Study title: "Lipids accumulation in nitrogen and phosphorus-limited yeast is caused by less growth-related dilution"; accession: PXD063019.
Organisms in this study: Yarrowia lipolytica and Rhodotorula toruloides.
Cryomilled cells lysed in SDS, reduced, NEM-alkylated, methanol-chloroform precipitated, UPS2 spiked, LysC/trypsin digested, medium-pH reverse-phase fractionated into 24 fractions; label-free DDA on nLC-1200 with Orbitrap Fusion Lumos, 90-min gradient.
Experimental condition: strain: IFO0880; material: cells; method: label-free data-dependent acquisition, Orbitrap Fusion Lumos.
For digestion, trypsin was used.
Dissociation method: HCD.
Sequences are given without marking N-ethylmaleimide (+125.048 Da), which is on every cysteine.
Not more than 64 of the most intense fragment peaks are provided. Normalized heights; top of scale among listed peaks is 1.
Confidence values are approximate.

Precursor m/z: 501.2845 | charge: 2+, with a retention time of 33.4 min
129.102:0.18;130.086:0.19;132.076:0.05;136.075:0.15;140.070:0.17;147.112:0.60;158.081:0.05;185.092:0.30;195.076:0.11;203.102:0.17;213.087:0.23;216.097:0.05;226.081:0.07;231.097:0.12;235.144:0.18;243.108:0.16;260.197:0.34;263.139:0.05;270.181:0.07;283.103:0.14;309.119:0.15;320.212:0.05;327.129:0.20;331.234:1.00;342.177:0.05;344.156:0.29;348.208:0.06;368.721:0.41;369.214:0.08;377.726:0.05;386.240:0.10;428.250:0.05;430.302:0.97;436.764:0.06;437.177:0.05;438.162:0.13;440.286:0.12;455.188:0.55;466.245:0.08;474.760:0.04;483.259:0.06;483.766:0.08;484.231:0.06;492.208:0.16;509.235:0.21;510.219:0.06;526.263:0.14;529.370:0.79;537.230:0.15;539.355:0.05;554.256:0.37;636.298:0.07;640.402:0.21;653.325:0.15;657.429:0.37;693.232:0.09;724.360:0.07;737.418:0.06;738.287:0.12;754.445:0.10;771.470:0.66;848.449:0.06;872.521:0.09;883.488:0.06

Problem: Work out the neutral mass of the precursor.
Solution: The value is 1000.554 Da, the product of (m/z − 1.00728) and 2.

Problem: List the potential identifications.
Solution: ETNQVVALK, probability 99%

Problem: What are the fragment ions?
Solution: {"331.234": "y3", "430.302": "y4", "529.370": "y5", "771.470": "y7", "147.112": "y1", "455.188": "b4-18", "657.429": "y6", "554.256": "b5-18", "260.197": "y2", "344.156": "int. TNQ", "213.087": "b2-18", "640.402": "y6-17", "327.129": "b3-18", "130.086": "y1-17", "129.102": "y1-18", "203.102": "a2", "243.108": "int. NQ", "653.325": "b6-18", "231.097": "b2", "754.445": "y7-17", "386.240": "y7(2+)", "872.521": "y8", "270.181": "int. VVA", "724.360": "b7-18", "436.764": "y8(2+)", "342.177": "int. NQV", "428.250": "y8-17(2+)", "377.726": "y7-17(2+)", "216.097": "int. TN"}

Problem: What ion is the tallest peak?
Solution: The m/z 331.234 peak is y3, meaning the last 3 residues (ALK), charge 1+.

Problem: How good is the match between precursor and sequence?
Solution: m/z calculated: 501.2849. Resulting error: -0.9 ppm.

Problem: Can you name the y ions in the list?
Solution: y1, y2, y3, y4, y5, y6, y7 and y8.